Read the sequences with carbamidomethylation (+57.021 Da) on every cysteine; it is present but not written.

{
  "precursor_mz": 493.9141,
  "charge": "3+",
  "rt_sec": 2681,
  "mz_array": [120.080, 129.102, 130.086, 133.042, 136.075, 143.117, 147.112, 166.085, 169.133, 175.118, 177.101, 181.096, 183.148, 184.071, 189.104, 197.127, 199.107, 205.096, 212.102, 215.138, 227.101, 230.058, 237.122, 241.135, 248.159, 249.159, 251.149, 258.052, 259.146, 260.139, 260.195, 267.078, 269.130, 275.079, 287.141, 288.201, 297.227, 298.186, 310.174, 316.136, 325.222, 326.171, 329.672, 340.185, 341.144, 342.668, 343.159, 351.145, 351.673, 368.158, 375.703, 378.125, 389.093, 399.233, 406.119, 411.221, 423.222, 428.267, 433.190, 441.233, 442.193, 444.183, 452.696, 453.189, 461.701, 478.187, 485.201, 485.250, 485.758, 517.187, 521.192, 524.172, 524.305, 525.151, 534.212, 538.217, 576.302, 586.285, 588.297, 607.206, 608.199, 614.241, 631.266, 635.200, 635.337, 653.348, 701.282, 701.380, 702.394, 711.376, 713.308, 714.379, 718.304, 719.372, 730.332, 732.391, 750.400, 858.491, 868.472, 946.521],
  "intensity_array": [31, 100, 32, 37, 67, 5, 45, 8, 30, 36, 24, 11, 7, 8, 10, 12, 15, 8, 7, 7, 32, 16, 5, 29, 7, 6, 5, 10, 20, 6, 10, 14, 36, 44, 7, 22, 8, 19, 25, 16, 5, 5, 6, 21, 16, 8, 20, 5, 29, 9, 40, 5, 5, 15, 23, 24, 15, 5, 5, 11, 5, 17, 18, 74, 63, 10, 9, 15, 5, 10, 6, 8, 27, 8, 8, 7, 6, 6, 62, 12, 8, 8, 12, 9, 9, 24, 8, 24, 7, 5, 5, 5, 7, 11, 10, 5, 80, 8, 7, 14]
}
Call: CNMKPVPELTYK (secure)
Mods: only the fixed ones
Calculated monoisotopic mass: 1478.7262 Da
Precursor error: -3.8 ppm
Protein match: Titin (Ttn, A2ASS6)
Protein positions: 15130-15141
Measured neutral mass: 1478.720 Da
Stretches of unproven order: C1-N2
Matched peaks:
* 129.102 = y1-H2O
* 130.086 = y1-NH3
* 133.042 = a1
* 136.075 = imm. Y
* 147.112 = y1
* 258.052 = b2-NH3
* 275.079 = b2
* 310.174 = y2
* 316.136 = b5++
* 325.222 = int(KPV)
* 326.171 = int(VPE)
* 340.185 = int(PEL)
* 375.703 = y6++
* 378.125 = a3
* 389.093 = b3-NH3
* 406.119 = b3
* 411.221 = y3
* 423.222 = int(PVPE)
* 441.233 = int(PELT)
* 517.187 = b4-NH3
* 524.305 = y4
* 534.212 = b4
* 614.241 = b5-NH3
* 631.266 = b5
* 635.337 = y5-H2O
* 653.348 = y5
* 713.308 = b6-NH3
* 730.332 = b6
* 732.391 = y6-H2O
* 750.400 = y6
* 946.521 = y8

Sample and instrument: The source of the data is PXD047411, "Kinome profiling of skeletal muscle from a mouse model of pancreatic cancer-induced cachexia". The sample derives from Mus musculus. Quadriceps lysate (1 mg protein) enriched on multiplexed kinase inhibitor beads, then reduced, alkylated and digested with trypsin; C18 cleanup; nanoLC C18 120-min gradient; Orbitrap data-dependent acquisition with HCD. The sample: strain: C57BL/6J; material: quadriceps muscle; extract: multiplexed kinase inhibitor bead enrichment. Proteins were subjected to digestion with trypsin. These are HCD spectra acquired on Q Exactive HF.